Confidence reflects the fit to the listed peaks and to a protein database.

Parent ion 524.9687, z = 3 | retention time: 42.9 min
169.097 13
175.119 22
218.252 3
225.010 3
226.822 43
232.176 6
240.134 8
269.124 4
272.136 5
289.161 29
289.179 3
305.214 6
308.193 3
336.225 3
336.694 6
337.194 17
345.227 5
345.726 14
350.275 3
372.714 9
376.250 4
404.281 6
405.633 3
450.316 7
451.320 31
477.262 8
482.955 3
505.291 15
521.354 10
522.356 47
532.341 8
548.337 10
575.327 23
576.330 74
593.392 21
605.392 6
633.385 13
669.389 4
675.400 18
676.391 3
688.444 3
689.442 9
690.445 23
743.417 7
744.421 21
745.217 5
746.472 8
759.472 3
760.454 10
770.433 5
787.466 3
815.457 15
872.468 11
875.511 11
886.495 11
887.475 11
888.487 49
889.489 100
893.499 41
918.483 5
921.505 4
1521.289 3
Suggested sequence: [+304.2071]-DGVVQTM[+15.9949]AK[+304.2071] - 99%
Modifications: a TMTpro tag on the N-terminus, oxidation on M7 and a TMTpro tag on K9; Elemental formula: C55[13C]14H119N13[15N]4O21S; Error: +0.3 ppm; Backbone bonds with an ion: 7 of 8; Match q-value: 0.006; Neutral mass: 1571.884 Da; Residues whose order the peaks leave open: D1-G2
Ion assignments: y1 = 451.32, y2 = 522.36, y3 = 669.39, y4 = 770.43, b2 = 477.26, b3 = 576.33, b4 = 675.40, y3-CH4SO = 605.39, b6-H2O = 886.50, b6-NH3 = 887.48, a3 = 548.34, cleaved tag = 305.21

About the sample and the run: The sample was digested using trypsin. Note that the instrument was Orbitrap Fusion Lumos.